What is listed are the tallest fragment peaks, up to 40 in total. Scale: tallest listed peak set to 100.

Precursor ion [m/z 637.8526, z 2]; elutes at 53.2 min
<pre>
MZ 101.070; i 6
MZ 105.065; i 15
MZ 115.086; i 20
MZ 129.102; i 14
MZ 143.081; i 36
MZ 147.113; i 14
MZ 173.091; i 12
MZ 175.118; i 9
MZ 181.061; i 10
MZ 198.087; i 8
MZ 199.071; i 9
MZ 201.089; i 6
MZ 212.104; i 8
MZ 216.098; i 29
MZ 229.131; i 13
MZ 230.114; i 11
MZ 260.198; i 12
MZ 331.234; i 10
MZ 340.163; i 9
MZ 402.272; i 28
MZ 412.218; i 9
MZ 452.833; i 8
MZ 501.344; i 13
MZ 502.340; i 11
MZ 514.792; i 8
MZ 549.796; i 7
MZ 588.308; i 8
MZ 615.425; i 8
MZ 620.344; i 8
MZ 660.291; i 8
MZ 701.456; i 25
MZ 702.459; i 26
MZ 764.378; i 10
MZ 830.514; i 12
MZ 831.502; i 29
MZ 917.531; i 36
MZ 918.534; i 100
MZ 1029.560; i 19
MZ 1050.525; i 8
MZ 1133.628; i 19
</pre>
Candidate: AASQSESLVAALK
Conf.: 0.99
Could also be: none
Chemical formula: C54H95N15O20
Share of listed intensity explained: 37%
Cleavages seen: 9 of 12
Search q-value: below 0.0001
Measured neutral mass: 1273.691 Da
Order not fixed by the main ion series: S5-E6, S7-L8
Annotated peaks: y1 (147.11) | y2 (260.20) | y3 (331.23) | y4 (402.27) | y5 (501.34) | y7 (701.46) | y9 (917.53) | b2 (143.08) | b3 (230.11) | y1-H2O (129.10) | b3-H2O (212.10) | b4-H2O (340.16) | a2 (115.09) | imm Q (101.07)

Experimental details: The sample material stems from Toxoplasma gondii ME49. The study asks how formin 1 (FRM1) in Toxoplasma gondii is positioned at the parasite apex and regulated during the switch from intracellular replication to motility. Proteins bound to beads, likely co-purifying with FRM1, were identified by mass spectrometry; this revealed a complex with a protein methyltransferase. Sample conditions: strain: ME49; extract: in-gel tryptic digest. The enzyme used for digestion was trypsin. The experiment used Orbitrap Eclipse as its mass spectrometer.